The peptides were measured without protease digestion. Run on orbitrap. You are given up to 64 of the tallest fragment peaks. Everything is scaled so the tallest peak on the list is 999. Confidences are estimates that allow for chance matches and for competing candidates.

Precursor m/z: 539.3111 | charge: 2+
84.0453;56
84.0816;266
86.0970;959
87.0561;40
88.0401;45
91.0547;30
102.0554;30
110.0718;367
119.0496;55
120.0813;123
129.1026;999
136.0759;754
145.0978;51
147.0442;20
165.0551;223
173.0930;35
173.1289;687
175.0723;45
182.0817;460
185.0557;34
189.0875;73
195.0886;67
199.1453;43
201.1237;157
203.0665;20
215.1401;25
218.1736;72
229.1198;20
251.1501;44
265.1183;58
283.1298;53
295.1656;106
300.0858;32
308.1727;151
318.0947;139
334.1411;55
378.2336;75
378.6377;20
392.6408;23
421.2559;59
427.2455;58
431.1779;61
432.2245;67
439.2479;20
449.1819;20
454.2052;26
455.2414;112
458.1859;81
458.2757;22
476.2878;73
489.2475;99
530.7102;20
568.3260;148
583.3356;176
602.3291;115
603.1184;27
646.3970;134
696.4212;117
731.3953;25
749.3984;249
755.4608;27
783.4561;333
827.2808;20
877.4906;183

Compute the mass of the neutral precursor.
Result 1076.608 Da; calc: (m/z − 1.00728) × 2.

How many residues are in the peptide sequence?
Length: 9 residues.

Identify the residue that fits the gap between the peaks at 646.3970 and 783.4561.
The difference is 137.0591, which corresponds to histidine (H), residue mass 137.0589.

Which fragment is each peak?
182.0817 [y1 +Y], 295.1656 [y2 +L], 432.2245 [y3 +H], 489.2475 [y4 +G], 602.3291 [y5 +L], 749.3984 [y6 +F], 877.4906 [y7 +K], 439.2479 [y7(2+)], 201.1237 [b2 +SL], 476.2878 [b4 +KF], 646.3970 [b6 +LG], 783.4561 [b7 +H], 458.2757 [b4-H2O], 173.1289 [a2], 755.4608 [a7], 195.0886 [internal-GH], 251.1501 [internal-HL], 308.1727 [internal-LGH], 421.2559 [internal-LGHL], 455.2414 [internal-FLGH], 84.0816 [Imm-K-NH3], 86.0970 [Imm-L/I], 110.0718 [Imm-H], 120.0813 [Imm-F], 136.0759 [Imm-Y]

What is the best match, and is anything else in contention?
SLKFLGHLY, firm

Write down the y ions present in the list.
y1, y2, y3, y4, y5, y6 and y7.